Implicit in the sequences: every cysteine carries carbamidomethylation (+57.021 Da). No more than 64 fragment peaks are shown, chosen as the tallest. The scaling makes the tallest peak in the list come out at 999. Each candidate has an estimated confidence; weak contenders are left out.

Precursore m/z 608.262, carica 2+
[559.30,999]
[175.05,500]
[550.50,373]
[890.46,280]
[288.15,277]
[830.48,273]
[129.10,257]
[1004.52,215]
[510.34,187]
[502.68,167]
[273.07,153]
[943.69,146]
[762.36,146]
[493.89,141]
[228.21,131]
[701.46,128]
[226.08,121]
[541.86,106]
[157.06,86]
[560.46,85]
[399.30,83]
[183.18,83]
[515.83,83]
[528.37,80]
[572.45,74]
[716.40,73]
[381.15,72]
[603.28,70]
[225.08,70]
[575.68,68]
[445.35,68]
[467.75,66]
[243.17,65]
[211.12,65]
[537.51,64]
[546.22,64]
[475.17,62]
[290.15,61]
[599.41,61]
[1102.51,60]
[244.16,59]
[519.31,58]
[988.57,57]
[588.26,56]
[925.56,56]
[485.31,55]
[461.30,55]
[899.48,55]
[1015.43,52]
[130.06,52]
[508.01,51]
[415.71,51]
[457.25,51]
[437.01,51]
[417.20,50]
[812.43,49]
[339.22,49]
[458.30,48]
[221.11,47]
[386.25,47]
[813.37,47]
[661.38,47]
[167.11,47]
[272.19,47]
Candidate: LNKTDEEISS(+79.97)
Chance of being right: 0.60
Alternative assignments: LNKTDEEIS(+79.97)S, 0.35
Source protein: Syntaxin-binding protein 1 (STXBP1, P61764)
Location: 585-594
Measured neutral mass: 1214.509 Da
Fragment ions for the leading candidate:
273.07	y2
386.25	y3
988.57	y8
1102.51	y9
228.21	b2
457.25	b4
572.45	b5
701.46	b6
830.48	b7
943.69	b8
515.83	b9^2
175.05	y2-H3PO4
288.15	y3-H3PO4
417.20	y4-H3PO4
546.22	y5-H3PO4
661.38	y6-H3PO4
762.36	y7-H3PO4
890.46	y8-H3PO4
1004.52	y9-H3PO4
211.12	b2-NH3
339.22	b3-NH3
812.43	b7-H2O
925.56	b8-H2O
559.30	parent-H3PO4^2
599.41	parent-H2O^2

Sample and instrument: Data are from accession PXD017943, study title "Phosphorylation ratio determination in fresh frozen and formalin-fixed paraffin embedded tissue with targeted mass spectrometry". The origin of the sample is Homo sapiens. Recorded for this sample: material: fresh frozen brain tissue; clinical group: glioblastoma multiforme. Analysis was carried out on Orbitrap Fusion Lumos. Fragments were measured at unit resolution, so match them within 0.5 m/z.